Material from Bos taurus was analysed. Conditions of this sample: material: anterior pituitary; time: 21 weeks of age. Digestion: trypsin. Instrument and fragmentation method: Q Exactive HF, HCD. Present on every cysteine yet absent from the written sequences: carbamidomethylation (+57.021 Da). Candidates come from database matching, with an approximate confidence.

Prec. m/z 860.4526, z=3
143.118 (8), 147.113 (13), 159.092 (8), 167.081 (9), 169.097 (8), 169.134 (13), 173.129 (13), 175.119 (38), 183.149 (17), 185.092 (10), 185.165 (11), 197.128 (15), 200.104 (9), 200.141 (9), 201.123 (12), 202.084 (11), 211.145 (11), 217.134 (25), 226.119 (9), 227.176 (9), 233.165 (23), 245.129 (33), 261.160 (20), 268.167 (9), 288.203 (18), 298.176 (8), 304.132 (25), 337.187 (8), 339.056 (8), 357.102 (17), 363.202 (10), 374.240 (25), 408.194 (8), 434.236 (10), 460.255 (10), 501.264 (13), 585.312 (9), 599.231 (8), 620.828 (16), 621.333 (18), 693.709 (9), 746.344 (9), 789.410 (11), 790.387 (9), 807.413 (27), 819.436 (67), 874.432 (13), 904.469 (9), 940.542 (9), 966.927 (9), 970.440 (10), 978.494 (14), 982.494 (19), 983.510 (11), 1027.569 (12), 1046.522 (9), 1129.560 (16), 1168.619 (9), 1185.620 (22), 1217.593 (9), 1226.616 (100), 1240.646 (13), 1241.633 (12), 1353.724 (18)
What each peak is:
mz,ion
175.12,y1
621.33,y5
819.44,y7
982.49,y8
1129.56,y9
1226.62,y10
807.41,b7
904.47,b8
501.26,b9(2+)
585.31,b11(2+)
1240.65,b12
620.83,b12(2+)
1353.72,b13
789.41,b7-H2O
790.39,b7-NH3
983.51,b9-H2O
337.19,int PPAA
363.20,int PPPA
408.19,int PFY
434.24,int PPPAA
Peptide call: QSHPLPFPPPAALPFYPTSVYPR [99%]
Elemental formula: C126H179N29O30
Calculated monoisotopic mass: 2578.3373 Da
Precursor mass error: -0.5 ppm
Intensity explained: 43%
Backbone bonds with an ion: 11 of 22
Protein match: Constitutive coactivator of PPAR-gamma-like protein 1 (FAM120A, A6H7H1)
Position in protein: 847-869
Taxon: Bos taurus
Stretches of unproven order: Q1-F7, P10-A11, P17-T18, S19-P22